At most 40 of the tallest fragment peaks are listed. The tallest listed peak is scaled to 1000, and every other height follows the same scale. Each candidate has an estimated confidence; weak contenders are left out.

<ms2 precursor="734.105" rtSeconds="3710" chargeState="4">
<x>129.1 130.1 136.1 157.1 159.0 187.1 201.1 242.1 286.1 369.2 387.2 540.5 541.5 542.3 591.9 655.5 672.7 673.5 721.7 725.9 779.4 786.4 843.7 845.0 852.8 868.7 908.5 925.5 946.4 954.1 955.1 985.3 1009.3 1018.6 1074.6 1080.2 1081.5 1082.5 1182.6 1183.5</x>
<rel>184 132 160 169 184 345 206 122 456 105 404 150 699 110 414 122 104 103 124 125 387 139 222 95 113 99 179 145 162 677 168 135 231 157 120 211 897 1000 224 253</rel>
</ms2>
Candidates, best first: {"VQSGMGLILQGYESGSEEEGEIHEKAR": "tentative"}
Neutral mass: 2932.391 Da
Annotation: 779.4 y14²⁺; 843.7 y15²⁺; 925.5 y16²⁺; 954.1 y17²⁺; 1074.6 y19²⁺; 786.4 b8; 868.7 b17²⁺; 157.1 y1-H2O; 136.1 imm Y

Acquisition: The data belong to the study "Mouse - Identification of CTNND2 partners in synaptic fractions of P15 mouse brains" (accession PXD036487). The analysed material came from Mus musculus. Sample details: strain: Swiss; material: brain synaptic membrane fraction; time: postnatal day 15. The digest was prepared with trypsin. The peptide ions were fragmented by HCD; the mass spectrometer was Orbitrap Fusion. Fragments were measured at unit resolution, so match them within 0.5 m/z.